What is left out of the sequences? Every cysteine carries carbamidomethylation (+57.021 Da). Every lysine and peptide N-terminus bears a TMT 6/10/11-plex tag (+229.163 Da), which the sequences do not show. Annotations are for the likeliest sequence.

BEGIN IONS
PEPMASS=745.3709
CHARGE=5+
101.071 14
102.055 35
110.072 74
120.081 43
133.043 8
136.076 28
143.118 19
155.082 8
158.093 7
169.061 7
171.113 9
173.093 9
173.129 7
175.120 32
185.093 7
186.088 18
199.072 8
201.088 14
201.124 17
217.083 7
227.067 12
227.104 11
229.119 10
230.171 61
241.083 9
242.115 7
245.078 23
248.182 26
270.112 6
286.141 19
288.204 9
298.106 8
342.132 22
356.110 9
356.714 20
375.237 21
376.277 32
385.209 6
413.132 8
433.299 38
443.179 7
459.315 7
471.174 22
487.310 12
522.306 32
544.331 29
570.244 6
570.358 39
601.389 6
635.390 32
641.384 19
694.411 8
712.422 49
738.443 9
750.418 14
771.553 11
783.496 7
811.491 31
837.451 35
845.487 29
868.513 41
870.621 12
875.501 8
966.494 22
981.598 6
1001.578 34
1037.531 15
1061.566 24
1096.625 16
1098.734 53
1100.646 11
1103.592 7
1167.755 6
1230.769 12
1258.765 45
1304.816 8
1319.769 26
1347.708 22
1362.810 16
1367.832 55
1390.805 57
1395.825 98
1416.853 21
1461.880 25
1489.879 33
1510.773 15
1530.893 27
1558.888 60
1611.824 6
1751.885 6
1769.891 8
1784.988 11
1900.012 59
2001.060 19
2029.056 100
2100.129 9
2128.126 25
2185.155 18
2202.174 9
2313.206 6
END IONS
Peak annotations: y1 (175.12) | y2 (288.20) | y3 (375.24) | y4 (522.31) | y5 (635.39) | y6 (750.42) | y7 (837.45) | y8 (966.49) | y9 (1037.53) | b3 (771.55) | b4 (870.62) | b6 (1098.73) | b7 (1258.77) | b8 (1395.83) | b9 (1558.89) | b11 (1784.99) | b12 (1900.01) | b13 (2029.06) | b14 (2128.13) | b15 (2185.16) | b16 (2313.21) | y1-NH3 (158.09) | a7 (1230.77) | a8 (1367.83) | a9 (1530.89) | a13 (2001.06) | a14 (2100.13) | internal EVG (286.14) | internal PED (342.13) | internal PEDE (471.17) | internal PEDEV (570.24) | imm Q (101.07) | imm E (102.06) | imm H (110.07) | imm F (120.08) | imm C(cam) (133.04) | imm Y (136.08) | tag ion (230.17)
Candidate peptides:
  KALVLDCHYPEDEVGQEDEAESDIFSIR - 99%
Mods: only the fixed ones
Formula: C156[13C]8H254N38[15N]2O56S
Calculated mass: 3721.8187 Da
Error: -0.2 ppm
Intensity explained: 54%
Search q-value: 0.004
Taxon: Homo sapiens
Precursor neutral mass: 3721.818 Da

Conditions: Sample: Homo sapiens. Sample details: strain: iPSC line with NKX2-1 GFP and SFTPC tdTomato reporters; material: iPSC-derived alveolar epithelial type 2 cells; genotype: doxycycline-inducible KRAS G12D in AAVS1; extract: whole proteome; tmt mix: doxycycline vs vehicle. Digestion: trypsin. Spectrometer: Q Exactive HF-X. Note that fragments of known charge are reported as if singly charged.